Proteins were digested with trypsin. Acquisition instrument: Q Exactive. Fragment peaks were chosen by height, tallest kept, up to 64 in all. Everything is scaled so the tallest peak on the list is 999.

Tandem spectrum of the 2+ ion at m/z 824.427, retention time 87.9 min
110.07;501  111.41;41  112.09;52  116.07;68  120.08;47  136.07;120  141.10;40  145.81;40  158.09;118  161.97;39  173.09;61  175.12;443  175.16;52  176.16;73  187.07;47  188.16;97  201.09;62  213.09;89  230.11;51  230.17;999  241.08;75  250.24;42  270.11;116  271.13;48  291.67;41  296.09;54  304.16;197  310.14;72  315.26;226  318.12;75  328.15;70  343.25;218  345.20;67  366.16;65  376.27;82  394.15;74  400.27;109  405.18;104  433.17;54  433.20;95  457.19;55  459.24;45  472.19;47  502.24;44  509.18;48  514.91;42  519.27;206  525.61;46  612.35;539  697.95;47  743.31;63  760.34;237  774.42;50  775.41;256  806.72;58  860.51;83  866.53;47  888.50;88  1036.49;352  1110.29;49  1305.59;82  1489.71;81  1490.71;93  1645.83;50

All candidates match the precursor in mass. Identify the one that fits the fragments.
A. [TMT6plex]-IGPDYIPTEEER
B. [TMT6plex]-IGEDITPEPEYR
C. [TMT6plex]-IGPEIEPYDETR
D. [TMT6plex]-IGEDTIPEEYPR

It is A, [TMT6plex]-IGPDYIPTEEER. Matched b and y ions per candidate: 11 for A, 4 for B, 4 for C and 4 for D.

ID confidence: high, 99%
Explained peaks: imm(R-NH3) at 112.09; imm(Y) at 136.07; y1-NH3 at 158.09; y1 at 175.12; internal PD at 213.09; cleaved tag at 230.17; internal GPD at 270.11; y2 at 304.16; internal PTE-H2O at 310.14; a1 at 315.26; internal PTE at 328.15; b1 at 343.25; b2 at 400.27; internal GPDY at 433.17; y3 at 433.20; internal PTEE at 457.19; b4 at 612.35; y6-NH3 at 743.31; y6 at 760.34; b5 at 775.41; a6 at 860.51; b6 at 888.50; y8 at 1036.49; y11 at 1305.59